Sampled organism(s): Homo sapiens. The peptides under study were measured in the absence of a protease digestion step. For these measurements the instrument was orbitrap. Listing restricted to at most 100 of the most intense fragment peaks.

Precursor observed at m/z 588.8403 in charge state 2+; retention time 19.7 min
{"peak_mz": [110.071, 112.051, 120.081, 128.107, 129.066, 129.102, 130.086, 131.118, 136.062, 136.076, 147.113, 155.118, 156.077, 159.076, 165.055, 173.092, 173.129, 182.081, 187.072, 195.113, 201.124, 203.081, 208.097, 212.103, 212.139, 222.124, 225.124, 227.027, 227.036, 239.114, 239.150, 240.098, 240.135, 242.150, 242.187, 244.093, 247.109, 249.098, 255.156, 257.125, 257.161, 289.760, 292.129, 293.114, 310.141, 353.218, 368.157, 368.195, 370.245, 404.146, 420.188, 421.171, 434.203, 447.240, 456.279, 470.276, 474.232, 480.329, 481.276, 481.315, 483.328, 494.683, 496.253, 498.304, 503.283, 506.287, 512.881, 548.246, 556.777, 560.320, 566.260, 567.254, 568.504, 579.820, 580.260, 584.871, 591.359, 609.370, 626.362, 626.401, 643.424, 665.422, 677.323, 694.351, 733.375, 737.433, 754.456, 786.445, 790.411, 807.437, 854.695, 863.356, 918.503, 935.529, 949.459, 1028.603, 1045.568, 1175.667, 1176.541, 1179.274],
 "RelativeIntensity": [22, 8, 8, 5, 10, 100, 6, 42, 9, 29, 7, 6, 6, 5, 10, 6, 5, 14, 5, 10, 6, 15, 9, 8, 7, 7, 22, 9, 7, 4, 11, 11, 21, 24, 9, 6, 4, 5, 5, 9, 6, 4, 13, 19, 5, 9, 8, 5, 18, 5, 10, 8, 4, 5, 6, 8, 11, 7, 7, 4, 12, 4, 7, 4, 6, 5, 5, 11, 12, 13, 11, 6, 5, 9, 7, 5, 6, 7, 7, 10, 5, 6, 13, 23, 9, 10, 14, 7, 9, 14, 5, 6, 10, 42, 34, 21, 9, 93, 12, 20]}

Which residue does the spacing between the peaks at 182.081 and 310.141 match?
The gap amounts to 128.060; the matching residue is glutamine (Q) at residue mass 128.059.

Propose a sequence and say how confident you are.
IQKIKQQQY (99%)

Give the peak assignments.
182.081 → y1
310.141 → y2
566.260 → y4
694.351 → y5
807.437 → y6
935.529 → y7
242.150 → b2
370.245 → b3
483.328 → b4
498.304 → b8 2+
292.129 → y2-H2O
293.114 → y2-NH3
420.188 → y3-H2O
421.171 → y3-NH3
548.246 → y4-H2O
677.323 → y5-NH3
790.411 → y6-NH3
918.503 → y7-NH3
225.124 → b2-NH3
353.218 → b3-NH3
136.076 → immonium Y